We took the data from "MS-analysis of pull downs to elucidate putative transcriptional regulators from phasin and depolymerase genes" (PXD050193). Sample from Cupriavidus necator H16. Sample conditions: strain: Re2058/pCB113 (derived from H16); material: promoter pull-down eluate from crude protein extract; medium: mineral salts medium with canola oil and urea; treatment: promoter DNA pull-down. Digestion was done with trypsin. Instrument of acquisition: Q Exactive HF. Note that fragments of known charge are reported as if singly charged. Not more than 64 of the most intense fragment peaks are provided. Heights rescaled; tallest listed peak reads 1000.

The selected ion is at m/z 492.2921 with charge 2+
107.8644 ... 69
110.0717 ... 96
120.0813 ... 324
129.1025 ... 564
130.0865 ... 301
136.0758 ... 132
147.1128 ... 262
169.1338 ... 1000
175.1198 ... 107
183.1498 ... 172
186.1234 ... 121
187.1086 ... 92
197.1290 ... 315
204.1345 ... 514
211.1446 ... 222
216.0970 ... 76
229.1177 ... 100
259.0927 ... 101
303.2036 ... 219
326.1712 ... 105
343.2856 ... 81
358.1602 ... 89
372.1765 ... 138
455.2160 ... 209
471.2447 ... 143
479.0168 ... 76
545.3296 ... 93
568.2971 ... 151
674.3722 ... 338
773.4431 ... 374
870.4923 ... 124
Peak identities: 147.11 -> y1 +K | 204.13 -> y2 +G | 303.20 -> y3 +V | 545.33 -> y5 +EL | 674.37 -> y6 +E | 773.44 -> y7 +V | 870.49 -> y8 +P | 211.14 -> b2 +LP | 568.30 -> b5 +VEE | 129.10 -> y1-18 | 130.09 -> y1-17 | 186.12 -> y2-18 | 187.11 -> y2-17 | 183.15 -> a2 | 169.13 -> PV-28 internal | 197.13 -> PV internal | 229.12 -> VE internal | 259.09 -> EE internal | 326.17 -> PVE internal | 358.16 -> VEE internal | 372.18 -> EEL internal | 455.22 -> PVEE internal | 471.24 -> VEEL internal
Likeliest peptide: LPVEELVGK
Confidence: 0.99
Molecular formula: C45H78N10O14 | Calculated monoisotopic mass: 982.5699 Da | Error: -0.3 ppm | Intensity explained: 86% | Bond coverage: 8 of 8 | Neutral mass: 982.570 Da